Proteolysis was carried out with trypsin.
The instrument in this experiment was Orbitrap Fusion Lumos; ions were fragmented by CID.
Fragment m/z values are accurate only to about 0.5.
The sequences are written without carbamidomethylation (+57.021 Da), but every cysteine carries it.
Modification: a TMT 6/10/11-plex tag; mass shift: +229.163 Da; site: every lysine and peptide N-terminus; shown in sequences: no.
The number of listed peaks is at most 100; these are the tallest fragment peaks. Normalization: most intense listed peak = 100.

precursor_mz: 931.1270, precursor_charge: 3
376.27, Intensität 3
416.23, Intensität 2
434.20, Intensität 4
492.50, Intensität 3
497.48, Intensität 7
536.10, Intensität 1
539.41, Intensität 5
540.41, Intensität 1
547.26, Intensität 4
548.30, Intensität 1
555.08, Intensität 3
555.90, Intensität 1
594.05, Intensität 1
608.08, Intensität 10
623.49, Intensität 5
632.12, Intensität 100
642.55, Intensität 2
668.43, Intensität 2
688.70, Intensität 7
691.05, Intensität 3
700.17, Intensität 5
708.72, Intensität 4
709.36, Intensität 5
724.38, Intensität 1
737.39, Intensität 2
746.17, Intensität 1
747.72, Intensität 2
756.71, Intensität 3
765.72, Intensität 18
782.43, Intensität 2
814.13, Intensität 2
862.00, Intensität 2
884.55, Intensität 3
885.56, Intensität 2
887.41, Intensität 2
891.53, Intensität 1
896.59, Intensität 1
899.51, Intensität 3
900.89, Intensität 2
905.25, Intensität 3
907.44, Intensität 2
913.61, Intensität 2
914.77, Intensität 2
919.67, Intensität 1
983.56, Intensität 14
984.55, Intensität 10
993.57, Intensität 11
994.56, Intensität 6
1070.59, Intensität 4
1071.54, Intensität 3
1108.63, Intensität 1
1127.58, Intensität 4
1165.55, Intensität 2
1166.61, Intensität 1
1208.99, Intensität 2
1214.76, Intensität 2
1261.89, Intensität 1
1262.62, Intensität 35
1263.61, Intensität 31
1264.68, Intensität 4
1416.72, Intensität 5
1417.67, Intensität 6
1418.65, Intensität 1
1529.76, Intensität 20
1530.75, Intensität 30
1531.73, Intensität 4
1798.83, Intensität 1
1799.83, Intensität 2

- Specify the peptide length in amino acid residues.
  Residue count: 21.

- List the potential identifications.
  YMVNFVSGSSDIPGDPNNEYK (0.99)

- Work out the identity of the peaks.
  * 376.27 = y1
* 497.48 = y6²⁺
* 539.41 = y2
* 540.41 = y2 iso1
* 608.08 = b9²⁺
* 623.49 = b3
* 632.12 = y9²⁺
* 642.55 = b10-H2O²⁺
* 668.43 = y3
* 737.39 = b4
* 765.72 = b12²⁺
* 782.43 = y4
* 814.13 = b13²⁺
* 884.55 = b5
* 885.56 = b5 iso1
* 905.25 = y15²⁺
* 983.56 = b6
* 984.55 = b6 iso1
* 993.57 = y6
* 994.56 = y6 iso1
* 1070.59 = b7
* 1071.54 = b7 iso1
* 1108.63 = y7
* 1127.58 = b8
* 1262.62 = y9
* 1263.61 = y9 iso1
* 1416.72 = b11
* 1529.76 = b12

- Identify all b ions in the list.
  b3, b4, b5, b6, b7, b8, b9, b11, b12 and b13.